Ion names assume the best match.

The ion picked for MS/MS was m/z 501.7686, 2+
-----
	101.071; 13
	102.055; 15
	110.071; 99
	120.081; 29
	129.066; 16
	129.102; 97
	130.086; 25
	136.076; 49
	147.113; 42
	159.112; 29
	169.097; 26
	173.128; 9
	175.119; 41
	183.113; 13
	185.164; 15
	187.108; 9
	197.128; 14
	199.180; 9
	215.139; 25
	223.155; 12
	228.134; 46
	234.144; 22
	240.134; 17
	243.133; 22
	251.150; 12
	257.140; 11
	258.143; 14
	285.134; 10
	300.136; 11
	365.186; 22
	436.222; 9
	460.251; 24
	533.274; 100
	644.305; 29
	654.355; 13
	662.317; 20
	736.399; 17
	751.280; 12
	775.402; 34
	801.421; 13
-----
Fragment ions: 533.274 is y5 | 129.102 is y1-H2O | 228.134 is b3 | 147.113 is y1 | 775.402 is y7 | 644.305 is y6-H2O | 130.086 is y1-NH3 | 365.186 is y3 | 234.144 is y2 | 662.317 is y6 | 129.066 is b2 | 102.055 is imm E | 101.071 is a2 | 300.136 is internal-PAM | 436.222 is y4
Possible identities: {"AGVLEPAMSK": "very strong"}
Theoretical neutral mass: 1001.5216 Da | Error: +1.1 ppm | Intensity explained: 48% | Bonds covered: 8 of 9 | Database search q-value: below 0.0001 | Protein's organism: Drosophila melanogaster

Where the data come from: The sample material stems from Drosophila melanogaster. The enzyme used for digestion was trypsin. Instrument and fragmentation method: Q Exactive, HCD.